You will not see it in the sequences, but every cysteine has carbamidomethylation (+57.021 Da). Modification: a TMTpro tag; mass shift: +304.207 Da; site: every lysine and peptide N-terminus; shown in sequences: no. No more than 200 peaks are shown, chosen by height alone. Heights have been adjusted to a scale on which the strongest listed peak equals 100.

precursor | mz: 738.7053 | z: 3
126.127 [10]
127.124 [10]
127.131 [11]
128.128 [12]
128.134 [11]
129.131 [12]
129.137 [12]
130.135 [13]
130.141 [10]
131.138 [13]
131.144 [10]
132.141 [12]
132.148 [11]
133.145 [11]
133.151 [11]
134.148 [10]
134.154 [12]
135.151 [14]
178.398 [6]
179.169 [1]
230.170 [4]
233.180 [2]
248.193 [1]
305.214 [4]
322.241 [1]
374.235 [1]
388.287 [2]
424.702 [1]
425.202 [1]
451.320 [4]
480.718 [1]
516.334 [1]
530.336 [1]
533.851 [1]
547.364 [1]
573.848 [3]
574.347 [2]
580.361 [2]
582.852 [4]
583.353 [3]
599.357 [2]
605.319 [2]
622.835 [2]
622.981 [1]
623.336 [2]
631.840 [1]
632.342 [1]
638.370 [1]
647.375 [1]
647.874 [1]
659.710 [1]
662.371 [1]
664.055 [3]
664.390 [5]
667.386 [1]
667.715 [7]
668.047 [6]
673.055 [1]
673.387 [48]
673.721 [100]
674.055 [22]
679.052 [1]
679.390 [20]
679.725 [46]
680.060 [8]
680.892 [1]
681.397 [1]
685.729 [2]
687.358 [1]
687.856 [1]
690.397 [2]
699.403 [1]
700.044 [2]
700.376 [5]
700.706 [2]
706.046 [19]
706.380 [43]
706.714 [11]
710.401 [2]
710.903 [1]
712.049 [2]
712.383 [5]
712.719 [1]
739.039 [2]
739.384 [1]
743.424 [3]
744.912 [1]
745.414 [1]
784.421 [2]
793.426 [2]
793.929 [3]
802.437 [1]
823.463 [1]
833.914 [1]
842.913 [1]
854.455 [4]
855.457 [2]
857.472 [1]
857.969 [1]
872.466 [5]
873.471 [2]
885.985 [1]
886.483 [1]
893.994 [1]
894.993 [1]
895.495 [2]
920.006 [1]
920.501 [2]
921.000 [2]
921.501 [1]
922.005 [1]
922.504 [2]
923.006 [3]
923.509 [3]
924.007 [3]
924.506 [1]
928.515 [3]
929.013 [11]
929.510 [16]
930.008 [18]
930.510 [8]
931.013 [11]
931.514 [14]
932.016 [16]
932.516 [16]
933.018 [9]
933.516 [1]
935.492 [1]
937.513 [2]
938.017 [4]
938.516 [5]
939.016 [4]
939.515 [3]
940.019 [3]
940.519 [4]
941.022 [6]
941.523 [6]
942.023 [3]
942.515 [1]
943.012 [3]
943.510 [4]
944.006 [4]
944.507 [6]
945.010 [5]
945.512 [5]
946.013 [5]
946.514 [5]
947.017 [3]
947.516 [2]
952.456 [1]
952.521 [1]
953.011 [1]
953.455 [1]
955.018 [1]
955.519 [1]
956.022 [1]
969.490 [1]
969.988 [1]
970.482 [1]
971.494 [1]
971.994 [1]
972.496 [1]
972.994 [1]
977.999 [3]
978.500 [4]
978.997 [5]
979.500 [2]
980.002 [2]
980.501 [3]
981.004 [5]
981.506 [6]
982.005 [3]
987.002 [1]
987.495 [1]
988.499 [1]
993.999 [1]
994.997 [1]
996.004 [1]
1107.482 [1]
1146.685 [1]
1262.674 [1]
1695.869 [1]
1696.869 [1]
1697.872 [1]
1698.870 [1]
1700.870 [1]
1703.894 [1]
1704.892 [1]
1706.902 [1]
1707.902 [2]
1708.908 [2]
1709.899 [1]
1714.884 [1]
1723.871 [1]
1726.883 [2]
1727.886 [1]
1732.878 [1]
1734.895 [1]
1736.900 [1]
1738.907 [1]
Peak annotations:
126.127,tag reporter
127.124,tag reporter
127.131,tag reporter
128.128,tag reporter
128.134,tag reporter
129.131,tag reporter
129.137,tag reporter
130.135,tag reporter
130.141,tag reporter
131.138,tag reporter
131.144,tag reporter
132.141,tag reporter
132.148,tag reporter
133.145,tag reporter
133.151,tag reporter
134.148,tag reporter
134.154,tag reporter
135.151,tag reporter
305.214,cleaved tag
451.320,y1
530.336,b2-98
580.361,y2
622.835,b5-98(2+)
623.336,b5-98(2+) 13C
687.358,b6-98(2+)
687.856,b6-98(2+) 13C
706.046,prec-98(3+)
706.380,prec-98(3+) 13C
706.714,prec-98(3+) 13C2
710.401,y6(2+)
710.903,y6(2+) 13C
743.424,y3
744.912,y7-98(2+)
745.414,y7-98(2+) 13C
854.455,y4-18
855.457,y4-18 13C
872.466,y4
873.471,y4 13C
969.490,y5-18
987.495,y5
988.499,y5 13C
Call: S(+79.97)RS(+79.97)KDEYEK
ID confidence: 0.90
Other contenders: -
PTMs: phosphorylation on S1 and phosphorylation on S3; Elemental formula: C71[13C]21H153N17[15N]6O34P2; Calculated mass: 2213.0952 Da; Precursor mass error: -0.5 ppm; Share of listed intensity explained: 32%; Bonds covered: 6 of 8; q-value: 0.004; Protein: Serine/arginine-rich splicing factor 6 (SRSF6, Q13247); Residues: 263-271; Species: Homo sapiens; Neutral mass: 2213.094 Da; Order taken from the database: S1-S3

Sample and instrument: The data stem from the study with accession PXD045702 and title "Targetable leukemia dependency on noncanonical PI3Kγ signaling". Organism of origin: Homo sapiens. Recorded for this sample: extract: phosphopeptide enrichment (Fe-NTA). Proteins were cut into peptides with trypsin. The peptide ions were fragmented by HCD; the mass spectrometer was Orbitrap Fusion Lumos.